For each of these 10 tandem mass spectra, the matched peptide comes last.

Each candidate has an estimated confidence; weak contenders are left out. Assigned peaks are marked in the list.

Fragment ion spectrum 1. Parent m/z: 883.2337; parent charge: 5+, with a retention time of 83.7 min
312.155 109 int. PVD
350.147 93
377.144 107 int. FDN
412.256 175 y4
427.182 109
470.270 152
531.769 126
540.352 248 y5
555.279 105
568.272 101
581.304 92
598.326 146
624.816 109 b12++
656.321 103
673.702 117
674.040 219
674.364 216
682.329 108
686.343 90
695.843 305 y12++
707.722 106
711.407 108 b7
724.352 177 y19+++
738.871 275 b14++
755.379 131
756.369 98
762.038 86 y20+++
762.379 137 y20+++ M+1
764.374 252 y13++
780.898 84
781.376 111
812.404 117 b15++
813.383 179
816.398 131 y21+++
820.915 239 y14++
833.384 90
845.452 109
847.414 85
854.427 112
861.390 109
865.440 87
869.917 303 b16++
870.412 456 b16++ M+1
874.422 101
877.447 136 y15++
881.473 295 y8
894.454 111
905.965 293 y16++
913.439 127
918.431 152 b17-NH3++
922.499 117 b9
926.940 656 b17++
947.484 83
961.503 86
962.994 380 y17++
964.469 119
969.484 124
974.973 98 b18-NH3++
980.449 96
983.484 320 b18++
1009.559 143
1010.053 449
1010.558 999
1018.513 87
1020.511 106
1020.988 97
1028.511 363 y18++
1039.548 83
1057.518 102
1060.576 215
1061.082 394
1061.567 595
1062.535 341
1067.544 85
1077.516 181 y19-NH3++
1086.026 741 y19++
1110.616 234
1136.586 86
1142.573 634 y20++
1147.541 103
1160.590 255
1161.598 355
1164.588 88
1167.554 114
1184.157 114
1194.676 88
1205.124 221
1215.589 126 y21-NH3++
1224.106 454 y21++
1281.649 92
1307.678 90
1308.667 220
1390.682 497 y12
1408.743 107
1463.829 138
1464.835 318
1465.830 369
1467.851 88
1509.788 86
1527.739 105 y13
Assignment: IPVDASKPNPNDVEFDNLYLDMNGIIHPC[Propionamide]THPEDKPAPK [99%]
Molecular formula: C195H299N51O62S2 | Monoisotopic mass: 4411.1253 Da | Protein match: 5'-3' exoribonuclease 2 (XRN2, Q9H0D6) | Neutral mass: 4411.132 Da

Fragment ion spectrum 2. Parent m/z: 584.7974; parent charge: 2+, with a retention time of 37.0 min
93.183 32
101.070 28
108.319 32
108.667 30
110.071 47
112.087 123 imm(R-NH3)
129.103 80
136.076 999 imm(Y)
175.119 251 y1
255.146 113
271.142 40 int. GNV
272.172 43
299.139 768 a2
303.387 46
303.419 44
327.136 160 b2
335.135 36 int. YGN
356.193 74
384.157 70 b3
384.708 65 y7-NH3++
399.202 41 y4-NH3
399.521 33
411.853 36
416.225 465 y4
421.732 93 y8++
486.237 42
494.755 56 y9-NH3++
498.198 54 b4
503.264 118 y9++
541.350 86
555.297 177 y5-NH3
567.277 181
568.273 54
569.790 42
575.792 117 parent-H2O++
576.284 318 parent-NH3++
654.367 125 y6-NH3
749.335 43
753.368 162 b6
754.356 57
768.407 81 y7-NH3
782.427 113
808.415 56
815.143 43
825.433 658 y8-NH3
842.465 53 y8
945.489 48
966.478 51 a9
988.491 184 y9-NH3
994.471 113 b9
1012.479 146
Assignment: YYGNVRPSGR [99%]
Molecular formula: C51H77N17O15 | Monoisotopic mass: 1167.5785 Da | Protein match: Inositol 1,4,5-trisphosphate-gated calcium channel ITPR1 (ITPR1, Q14643) | Neutral mass: 1167.580 Da

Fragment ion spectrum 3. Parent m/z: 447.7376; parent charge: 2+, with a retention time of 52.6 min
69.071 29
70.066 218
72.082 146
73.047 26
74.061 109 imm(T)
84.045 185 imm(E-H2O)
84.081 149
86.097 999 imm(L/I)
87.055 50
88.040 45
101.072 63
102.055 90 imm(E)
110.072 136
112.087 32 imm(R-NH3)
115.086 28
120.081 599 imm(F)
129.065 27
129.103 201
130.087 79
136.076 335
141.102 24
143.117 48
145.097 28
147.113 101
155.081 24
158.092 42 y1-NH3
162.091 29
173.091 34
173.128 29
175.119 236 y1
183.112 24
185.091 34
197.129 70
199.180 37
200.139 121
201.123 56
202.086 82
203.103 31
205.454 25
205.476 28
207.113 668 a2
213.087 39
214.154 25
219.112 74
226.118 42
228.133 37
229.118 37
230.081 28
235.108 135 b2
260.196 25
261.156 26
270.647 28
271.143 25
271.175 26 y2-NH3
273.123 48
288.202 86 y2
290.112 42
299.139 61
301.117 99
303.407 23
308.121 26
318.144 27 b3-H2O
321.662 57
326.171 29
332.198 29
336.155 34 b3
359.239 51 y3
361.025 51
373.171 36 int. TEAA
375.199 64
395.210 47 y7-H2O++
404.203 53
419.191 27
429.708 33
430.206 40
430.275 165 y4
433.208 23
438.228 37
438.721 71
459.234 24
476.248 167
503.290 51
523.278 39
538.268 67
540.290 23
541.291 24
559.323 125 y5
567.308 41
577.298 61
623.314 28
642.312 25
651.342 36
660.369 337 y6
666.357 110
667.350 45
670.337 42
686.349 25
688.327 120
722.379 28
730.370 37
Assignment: SFTEAAIR [99%]
Molecular formula: C39H63N11O13 | Monoisotopic mass: 893.4607 Da | Protein match: Afadin- and alpha-actinin-binding protein (SSX2IP, Q9Y2D8) | Neutral mass: 893.461 Da

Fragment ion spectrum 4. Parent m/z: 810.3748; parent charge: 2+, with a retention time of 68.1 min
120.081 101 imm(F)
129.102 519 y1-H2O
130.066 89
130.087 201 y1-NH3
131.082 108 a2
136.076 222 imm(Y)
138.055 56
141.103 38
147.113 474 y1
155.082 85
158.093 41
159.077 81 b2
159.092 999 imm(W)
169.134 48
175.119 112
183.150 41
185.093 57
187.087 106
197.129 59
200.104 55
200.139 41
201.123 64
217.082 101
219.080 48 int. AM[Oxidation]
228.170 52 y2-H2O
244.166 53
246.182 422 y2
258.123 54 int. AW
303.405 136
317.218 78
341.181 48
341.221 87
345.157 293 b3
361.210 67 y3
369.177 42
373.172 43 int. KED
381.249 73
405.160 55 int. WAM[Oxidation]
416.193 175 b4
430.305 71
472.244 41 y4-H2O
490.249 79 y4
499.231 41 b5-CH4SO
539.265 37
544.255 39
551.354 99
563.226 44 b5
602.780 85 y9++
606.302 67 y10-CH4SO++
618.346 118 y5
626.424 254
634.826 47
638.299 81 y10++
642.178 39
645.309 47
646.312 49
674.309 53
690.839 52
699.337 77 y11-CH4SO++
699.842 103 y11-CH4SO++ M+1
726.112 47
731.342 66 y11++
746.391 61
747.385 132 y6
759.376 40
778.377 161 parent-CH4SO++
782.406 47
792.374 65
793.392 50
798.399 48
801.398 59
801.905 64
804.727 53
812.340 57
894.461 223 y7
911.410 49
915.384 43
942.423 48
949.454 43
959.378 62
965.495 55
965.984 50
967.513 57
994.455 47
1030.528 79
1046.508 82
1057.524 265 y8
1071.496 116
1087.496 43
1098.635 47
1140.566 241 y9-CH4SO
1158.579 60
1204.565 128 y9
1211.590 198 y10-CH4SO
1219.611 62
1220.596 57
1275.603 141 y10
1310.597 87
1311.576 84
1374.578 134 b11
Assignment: SAWAM[Oxidation]YFEKEDVK [99%]
Molecular formula: C74H106N16O23S | Monoisotopic mass: 1618.7337 Da | Protein match: Large subunit GTPase 1 homolog (LSG1, Q9H089) | Neutral mass: 1618.735 Da

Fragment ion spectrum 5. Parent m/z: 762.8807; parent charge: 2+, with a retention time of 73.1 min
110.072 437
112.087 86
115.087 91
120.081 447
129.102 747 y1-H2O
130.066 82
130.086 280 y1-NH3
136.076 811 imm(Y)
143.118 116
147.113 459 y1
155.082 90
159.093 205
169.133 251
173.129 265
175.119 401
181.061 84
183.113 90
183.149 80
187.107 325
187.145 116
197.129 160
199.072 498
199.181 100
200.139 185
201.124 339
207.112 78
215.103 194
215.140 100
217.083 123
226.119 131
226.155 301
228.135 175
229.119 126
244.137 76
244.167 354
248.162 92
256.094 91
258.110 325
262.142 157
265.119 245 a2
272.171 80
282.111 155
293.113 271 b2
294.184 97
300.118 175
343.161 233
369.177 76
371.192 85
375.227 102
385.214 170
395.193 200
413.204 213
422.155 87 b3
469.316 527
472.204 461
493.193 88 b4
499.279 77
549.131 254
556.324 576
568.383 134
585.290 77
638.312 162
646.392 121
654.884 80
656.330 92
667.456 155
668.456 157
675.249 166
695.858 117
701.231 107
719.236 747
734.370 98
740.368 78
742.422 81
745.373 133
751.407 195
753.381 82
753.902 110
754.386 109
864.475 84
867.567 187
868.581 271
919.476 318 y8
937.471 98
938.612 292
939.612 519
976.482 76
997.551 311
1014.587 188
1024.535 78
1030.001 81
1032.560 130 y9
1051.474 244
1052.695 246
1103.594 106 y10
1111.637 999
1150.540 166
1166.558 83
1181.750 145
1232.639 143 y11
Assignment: YEEALSQLEESVK [90%]
Molecular formula: C66H105N15O26 | Monoisotopic mass: 1523.7355 Da | Protein match: ATP-dependent RNA helicase DDX51 (DDX51, Q8N8A6) | Neutral mass: 1523.747 Da

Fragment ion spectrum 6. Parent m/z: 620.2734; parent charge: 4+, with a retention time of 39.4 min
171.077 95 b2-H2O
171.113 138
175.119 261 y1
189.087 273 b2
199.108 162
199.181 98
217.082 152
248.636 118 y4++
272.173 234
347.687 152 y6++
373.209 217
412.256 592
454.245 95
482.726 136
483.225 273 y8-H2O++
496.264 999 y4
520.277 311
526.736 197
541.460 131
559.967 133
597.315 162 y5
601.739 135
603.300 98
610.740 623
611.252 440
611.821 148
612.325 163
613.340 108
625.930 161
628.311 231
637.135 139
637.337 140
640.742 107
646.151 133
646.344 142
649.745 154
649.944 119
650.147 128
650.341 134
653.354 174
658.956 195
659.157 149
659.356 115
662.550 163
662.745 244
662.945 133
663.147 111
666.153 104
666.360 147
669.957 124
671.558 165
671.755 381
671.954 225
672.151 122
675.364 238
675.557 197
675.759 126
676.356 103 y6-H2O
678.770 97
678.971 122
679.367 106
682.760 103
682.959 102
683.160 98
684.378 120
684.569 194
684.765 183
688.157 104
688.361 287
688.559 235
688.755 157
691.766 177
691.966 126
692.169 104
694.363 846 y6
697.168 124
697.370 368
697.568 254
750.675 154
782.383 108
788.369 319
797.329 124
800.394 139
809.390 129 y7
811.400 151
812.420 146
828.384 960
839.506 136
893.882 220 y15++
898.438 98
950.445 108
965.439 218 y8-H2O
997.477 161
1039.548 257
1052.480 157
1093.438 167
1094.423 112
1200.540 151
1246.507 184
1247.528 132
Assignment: TSSSDTLSEEKNSEC[Propionamide]DPTPSHR [90%]
Molecular formula: C97H156N30O44S | Monoisotopic mass: 2477.0612 Da | Protein match: Fanconi anemia group D2 protein (FANCD2, Q9BXW9) | Neutral mass: 2477.064 Da

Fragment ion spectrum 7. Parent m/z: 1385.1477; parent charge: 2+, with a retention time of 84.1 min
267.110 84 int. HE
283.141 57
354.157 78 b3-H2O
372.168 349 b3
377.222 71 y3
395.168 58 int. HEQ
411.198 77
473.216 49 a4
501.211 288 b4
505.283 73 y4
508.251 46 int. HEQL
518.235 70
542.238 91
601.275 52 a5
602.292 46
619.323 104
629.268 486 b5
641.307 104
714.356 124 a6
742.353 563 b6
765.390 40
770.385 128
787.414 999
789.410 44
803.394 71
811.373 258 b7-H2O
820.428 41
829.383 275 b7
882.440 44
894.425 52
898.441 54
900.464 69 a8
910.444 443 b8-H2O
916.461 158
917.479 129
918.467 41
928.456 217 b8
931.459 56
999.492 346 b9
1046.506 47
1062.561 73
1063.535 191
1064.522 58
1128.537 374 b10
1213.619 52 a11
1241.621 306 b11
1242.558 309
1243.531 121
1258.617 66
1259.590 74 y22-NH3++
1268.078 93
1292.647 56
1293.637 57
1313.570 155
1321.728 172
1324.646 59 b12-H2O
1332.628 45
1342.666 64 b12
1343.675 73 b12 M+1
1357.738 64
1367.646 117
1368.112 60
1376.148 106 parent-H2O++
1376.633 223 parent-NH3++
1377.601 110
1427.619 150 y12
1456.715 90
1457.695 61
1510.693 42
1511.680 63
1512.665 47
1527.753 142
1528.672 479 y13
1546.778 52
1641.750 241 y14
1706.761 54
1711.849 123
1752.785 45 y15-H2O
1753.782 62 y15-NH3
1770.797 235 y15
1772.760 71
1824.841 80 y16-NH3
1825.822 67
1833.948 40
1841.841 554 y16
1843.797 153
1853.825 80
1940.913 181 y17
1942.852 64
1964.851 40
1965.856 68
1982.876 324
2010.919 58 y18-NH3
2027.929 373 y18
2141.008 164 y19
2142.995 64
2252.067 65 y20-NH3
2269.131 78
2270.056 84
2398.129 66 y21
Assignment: AYHEQLSVAEITSSC[Propionamide]FEPNSQMVK [98%]
Molecular formula: C119H185N31O41S2 | Monoisotopic mass: 2768.2786 Da | Protein match: Tubulin alpha-8 chain (TUBA8, Q9NY65) | Neutral mass: 2768.281 Da

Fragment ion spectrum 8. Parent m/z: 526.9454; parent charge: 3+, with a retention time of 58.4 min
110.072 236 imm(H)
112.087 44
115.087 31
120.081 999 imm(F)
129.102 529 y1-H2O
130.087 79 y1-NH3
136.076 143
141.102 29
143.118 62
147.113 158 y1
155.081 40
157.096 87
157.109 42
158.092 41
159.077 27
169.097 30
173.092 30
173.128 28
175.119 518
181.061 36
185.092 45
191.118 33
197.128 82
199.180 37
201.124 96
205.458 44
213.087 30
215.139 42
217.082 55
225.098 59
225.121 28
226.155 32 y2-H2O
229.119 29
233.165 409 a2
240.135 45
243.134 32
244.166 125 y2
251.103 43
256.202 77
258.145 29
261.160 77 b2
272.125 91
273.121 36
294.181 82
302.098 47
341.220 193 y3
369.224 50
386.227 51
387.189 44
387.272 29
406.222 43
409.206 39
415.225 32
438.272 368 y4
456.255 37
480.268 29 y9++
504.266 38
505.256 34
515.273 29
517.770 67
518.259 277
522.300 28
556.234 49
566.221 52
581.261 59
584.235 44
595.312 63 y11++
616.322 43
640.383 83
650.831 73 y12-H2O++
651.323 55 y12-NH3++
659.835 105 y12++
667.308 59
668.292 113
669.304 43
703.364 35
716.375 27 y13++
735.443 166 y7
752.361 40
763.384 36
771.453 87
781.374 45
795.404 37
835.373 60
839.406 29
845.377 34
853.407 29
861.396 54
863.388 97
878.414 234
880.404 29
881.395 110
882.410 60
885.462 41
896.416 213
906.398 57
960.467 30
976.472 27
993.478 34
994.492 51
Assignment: FLETESHPSIPPPK [99%]
Molecular formula: C73H111N17O22 | Monoisotopic mass: 1577.8090 Da | Protein match: Thyroid receptor-interacting protein 11 (TRIP11, Q15643) | Neutral mass: 1577.814 Da

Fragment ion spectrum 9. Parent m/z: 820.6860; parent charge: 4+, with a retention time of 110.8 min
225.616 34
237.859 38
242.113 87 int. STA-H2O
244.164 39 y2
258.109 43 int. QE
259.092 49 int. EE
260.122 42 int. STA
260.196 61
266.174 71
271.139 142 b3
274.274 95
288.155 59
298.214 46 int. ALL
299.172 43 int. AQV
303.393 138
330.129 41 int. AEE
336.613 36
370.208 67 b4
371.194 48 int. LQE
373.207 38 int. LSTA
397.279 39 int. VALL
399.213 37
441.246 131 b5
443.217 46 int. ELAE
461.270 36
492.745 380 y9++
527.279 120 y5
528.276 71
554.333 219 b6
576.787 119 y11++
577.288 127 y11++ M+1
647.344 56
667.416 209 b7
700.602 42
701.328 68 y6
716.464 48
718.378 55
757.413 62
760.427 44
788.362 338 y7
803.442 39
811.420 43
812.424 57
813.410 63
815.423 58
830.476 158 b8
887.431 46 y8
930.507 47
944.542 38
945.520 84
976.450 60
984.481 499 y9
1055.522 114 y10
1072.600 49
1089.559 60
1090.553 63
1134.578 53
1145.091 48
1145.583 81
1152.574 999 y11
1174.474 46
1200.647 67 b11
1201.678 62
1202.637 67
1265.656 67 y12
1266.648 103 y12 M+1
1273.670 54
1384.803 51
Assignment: AAQVALLYLQELAEELSTALPAPVSC[Propionamide]PEGPK [99%]
Molecular formula: C147H239N35O47S | Monoisotopic mass: 3278.7108 Da | Protein match: General transcription factor 3C polypeptide 2 (GTF3C2, Q8WUA4) | Neutral mass: 3278.715 Da

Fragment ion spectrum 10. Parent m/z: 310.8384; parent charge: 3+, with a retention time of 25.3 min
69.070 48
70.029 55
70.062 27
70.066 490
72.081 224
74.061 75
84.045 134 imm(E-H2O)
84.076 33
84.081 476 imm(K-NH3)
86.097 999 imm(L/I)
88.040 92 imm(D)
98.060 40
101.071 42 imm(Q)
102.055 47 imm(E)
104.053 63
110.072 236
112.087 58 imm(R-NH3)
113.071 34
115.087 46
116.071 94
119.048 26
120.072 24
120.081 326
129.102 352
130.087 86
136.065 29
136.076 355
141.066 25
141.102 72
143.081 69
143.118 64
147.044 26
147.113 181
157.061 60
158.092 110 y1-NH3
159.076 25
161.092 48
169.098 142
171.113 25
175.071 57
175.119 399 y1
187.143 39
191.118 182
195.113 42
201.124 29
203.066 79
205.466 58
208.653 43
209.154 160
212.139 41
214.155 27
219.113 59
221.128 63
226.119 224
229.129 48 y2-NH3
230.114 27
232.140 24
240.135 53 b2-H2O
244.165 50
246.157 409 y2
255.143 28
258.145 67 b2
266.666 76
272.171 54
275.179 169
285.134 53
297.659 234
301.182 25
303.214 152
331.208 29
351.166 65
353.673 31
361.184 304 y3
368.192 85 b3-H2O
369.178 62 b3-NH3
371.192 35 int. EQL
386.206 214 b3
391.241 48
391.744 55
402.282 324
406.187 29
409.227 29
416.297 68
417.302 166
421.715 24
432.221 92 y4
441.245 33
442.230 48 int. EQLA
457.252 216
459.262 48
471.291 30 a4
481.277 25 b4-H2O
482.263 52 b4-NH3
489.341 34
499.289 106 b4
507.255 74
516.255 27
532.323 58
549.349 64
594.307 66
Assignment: KEQLADAR [99%]
Molecular formula: C38H67N13O14 | Monoisotopic mass: 929.4930 Da | Protein match: DNA topoisomerase 1 (TOP1, P11387) | Neutral mass: 929.493 Da

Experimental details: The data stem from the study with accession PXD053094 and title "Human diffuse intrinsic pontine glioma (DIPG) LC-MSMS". This sample is of Homo sapiens origin. Sample details: material: anti-Flag immunoprecipitate from whole-cell lysate; extract: Flag affinity pull-down, SDS-PAGE gel bands. Peptides were produced with trypsin as the protease. Tandem mass spectra were obtained on Q Exactive HF by means of HCD fragmentation.